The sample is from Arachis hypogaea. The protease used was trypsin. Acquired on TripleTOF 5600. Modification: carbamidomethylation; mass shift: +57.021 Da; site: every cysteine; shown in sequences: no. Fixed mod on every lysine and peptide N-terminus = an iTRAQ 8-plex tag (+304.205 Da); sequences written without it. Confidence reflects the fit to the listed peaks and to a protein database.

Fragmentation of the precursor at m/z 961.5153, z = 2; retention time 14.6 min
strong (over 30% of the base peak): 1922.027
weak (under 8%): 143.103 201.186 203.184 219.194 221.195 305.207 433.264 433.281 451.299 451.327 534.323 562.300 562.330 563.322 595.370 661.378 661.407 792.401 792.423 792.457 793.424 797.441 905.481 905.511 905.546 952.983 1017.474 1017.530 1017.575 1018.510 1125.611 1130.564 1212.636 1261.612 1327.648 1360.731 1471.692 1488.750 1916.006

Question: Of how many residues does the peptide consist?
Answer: Its length is 12 residues.

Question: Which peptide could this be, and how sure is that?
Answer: QEVMIGYSDSGK (0.99)

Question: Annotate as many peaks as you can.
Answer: y3 at 595.370; y5 at 797.441; y7 at 1017.530; y10 at 1360.731; b1 at 433.264; b3 at 661.378; b4 at 792.423; b5 at 905.511; b7 at 1125.611; b8 at 1212.636; b9 at 1327.648; b11 at 1471.692; a2 at 534.323; precursor-NH3^2 at 952.983; precursor at 1922.027

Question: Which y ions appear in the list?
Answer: y3, y5, y7 and y10.